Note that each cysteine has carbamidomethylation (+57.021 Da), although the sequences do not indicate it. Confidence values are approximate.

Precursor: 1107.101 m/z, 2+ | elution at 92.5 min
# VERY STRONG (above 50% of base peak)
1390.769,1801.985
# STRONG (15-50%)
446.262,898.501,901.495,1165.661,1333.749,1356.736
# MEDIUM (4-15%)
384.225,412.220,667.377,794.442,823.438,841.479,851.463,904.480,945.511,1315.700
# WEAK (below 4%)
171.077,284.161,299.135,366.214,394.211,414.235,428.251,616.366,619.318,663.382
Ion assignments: 1801.99 y_19; 1390.77 y_15; 1333.75 y_14; 901.50 y_19²⁺; 1165.66 y_12; 898.50 y_9; 1315.70 b_15; 384.23 a_5; 841.48 y_8; 412.22 b_5; 823.44 b_9; 667.38 y_14²⁺; 284.16 GIP(+15.99) internal; 394.21 b_5-H2O; 299.14 b_4; 171.08 P(+15.99)G internal
Candidates, best first:
#1 GPSGIP(+15.99)GLQGPAGPIGP(+15.99)QGLP(+15.99)GLK: less likely, 35%
#2 none of these: more likely than not, 65%
Neutral mass: 2212.187 Da

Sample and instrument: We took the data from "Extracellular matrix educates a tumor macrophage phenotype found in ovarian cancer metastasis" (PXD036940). Origin (species): Homo sapiens. Decellularized tissue sections; ECM enriched, solubilized in 8 M urea, reduced, alkylated, Lys-C and trypsin digested; label-free nanoUPLC-MS/MS (Orbitrap), Mascot search. Experimental condition: clinical group: ovarian cancer metastasis; extract: ECM enrichment, urea solubilization, trypsin digest. Digestion protease: trypsin. Instrument: Q Exactive.